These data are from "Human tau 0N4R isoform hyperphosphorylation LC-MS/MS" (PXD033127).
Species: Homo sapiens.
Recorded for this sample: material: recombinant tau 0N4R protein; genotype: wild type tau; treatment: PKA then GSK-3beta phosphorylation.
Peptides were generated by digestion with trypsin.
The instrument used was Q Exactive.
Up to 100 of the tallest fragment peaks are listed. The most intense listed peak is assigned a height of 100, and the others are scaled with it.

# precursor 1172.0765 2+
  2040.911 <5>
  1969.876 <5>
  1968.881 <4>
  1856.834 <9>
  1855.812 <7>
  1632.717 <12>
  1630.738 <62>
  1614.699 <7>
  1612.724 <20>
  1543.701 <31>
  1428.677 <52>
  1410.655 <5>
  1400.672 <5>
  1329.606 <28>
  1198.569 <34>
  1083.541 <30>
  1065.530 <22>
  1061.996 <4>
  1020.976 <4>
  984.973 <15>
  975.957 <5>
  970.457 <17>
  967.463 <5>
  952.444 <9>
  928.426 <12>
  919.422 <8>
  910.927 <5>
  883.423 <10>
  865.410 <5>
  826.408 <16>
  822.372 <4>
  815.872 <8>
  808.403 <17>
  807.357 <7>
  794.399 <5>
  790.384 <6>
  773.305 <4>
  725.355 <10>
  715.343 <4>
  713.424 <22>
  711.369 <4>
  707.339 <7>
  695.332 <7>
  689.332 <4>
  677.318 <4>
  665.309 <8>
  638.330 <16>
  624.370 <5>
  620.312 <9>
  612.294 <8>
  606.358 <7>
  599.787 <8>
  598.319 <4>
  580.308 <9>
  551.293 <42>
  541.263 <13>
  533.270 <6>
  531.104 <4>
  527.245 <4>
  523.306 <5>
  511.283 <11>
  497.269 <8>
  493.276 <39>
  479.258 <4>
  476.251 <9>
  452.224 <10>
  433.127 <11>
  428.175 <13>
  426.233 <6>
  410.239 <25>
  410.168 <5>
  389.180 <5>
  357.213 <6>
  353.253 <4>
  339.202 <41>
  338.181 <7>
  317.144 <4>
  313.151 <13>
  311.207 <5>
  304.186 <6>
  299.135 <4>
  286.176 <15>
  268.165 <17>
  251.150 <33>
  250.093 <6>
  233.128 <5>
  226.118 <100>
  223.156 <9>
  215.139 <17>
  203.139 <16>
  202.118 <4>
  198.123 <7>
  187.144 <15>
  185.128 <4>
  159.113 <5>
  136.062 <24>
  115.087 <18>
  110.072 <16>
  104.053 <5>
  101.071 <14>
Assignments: internal PQ at 226.118, b16 at 1630.738, b14 at 1428.677, b5 at 551.293, internal PQL at 339.202, b12 at 1198.569, b2 at 251.150, b15 at 1543.701, b11 at 1083.541, b13 at 1329.606, internal PQLA at 410.239, y7 at 713.424, b11-H2O at 1065.530, b16-H2O at 1612.724, b10 at 970.457, internal TL at 215.139, imm H at 110.072, b6 at 638.330, b8 at 826.408, y2 at 203.139, y3-H2O at 286.176, b19^2+ at 984.973, internal TL-CO at 187.144, imm Q at 101.071, internal DSPQ at 428.175, internal SPQ at 313.151, b18^2+ at 928.426, internal PQLAT at 511.283, b7 at 725.355, b9 at 883.423, b4 at 452.224, a2 at 223.156, b6-H2O at 620.312, b10-H2O at 952.444, b12^2+ at 599.787, b18-H2O^2+ at 919.422, b13^2+ at 665.309, b16^2+ at 815.872, b7-H2O at 707.339, b3 at 338.181, b16-NH3^2+ at 807.357, internal PQ-CO at 198.123, y3 at 304.186, internal SPQL at 426.233, b11-H2O^2+ at 533.270, y4-H2O at 357.213, b14-H2O at 1410.655, internal PQLATL at 624.370, b9-H2O at 865.410, b19-H2O^2+ at 975.957, imm M at 104.053, y2-H2O at 185.128, b21-H2O^2+ at 1061.996
Possible identities: {"HLSNVSSTGSIDMVDSPQLATLA": 0.99}
Modified residues: none; Calculated monoisotopic mass: 2342.1424 Da; Precursor error: -1.7 ppm; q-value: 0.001; From protein: Microtubule-associated protein tau (MAPT, P10636); Protein positions: 724-746; Species: Homo sapiens; Neutral mass: 2342.138 Da; Peptide ends: one end was not made by the enzyme